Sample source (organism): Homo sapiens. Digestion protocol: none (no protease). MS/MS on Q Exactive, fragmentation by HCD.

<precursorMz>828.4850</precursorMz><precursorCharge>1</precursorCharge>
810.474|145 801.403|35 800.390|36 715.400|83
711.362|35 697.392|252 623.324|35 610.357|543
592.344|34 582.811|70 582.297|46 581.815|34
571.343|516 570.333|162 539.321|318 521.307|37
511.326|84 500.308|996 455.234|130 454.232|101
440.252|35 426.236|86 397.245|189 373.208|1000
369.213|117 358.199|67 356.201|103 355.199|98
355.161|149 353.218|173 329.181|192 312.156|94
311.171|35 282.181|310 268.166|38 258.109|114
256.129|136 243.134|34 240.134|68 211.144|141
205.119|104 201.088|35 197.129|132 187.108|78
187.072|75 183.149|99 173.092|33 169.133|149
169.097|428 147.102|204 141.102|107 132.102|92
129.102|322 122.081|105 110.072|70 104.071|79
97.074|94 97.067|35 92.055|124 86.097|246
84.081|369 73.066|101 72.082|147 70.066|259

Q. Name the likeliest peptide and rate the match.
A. KEAPIASL, 0.99

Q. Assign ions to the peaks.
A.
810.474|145[precursor-H2O] 801.403|35[unassigned] 800.390|36[unassigned] 715.400|83[unassigned]
711.362|35[unassigned] 697.392|252[b_7] 623.324|35[unassigned] 610.357|543[b_6]
592.344|34[b_6-H2O] 582.811|70[unassigned] 582.297|46[unassigned] 581.815|34[unassigned]
571.343|516[y_6] 570.333|162[unassigned] 539.321|318[b_5] 521.307|37[b_5-H2O]
511.326|84[a_5] 500.308|996[y_5] 455.234|130[unassigned] 454.232|101[unassigned]
440.252|35[unassigned] 426.236|86[b_4] 397.245|189[unassigned] 373.208|1000[unassigned]
369.213|117[PIAS internal] 358.199|67[unassigned] 356.201|103[unassigned] 355.199|98[unassigned]
355.161|149[unassigned] 353.218|173[APIA internal] 329.181|192[b_3] 312.156|94[unassigned]
311.171|35[unassigned] 282.181|310[API internal] 268.166|38[unassigned] 258.109|114[unassigned]
256.129|136[unassigned] 243.134|34[unassigned] 240.134|68[unassigned] 211.144|141[unassigned]
205.119|104[unassigned] 201.088|35[unassigned] 197.129|132[unassigned] 187.108|78[unassigned]
187.072|75[unassigned] 183.149|99[unassigned] 173.092|33[unassigned] 169.133|149[unassigned]
169.097|428[unassigned] 147.102|204[unassigned] 141.102|107[unassigned] 132.102|92[y_1]
129.102|322[unassigned] 122.081|105[unassigned] 110.072|70[unassigned] 104.071|79[unassigned]
97.074|94[unassigned] 97.067|35[unassigned] 92.055|124[unassigned] 86.097|246[immonium L/I]
84.081|369[immonium K-NH3] 73.066|101[unassigned] 72.082|147[unassigned] 70.066|259[immonium P]

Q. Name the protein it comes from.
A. Lysine-specific demethylase 4B (KDM4B, O94953), residues 701 to 708.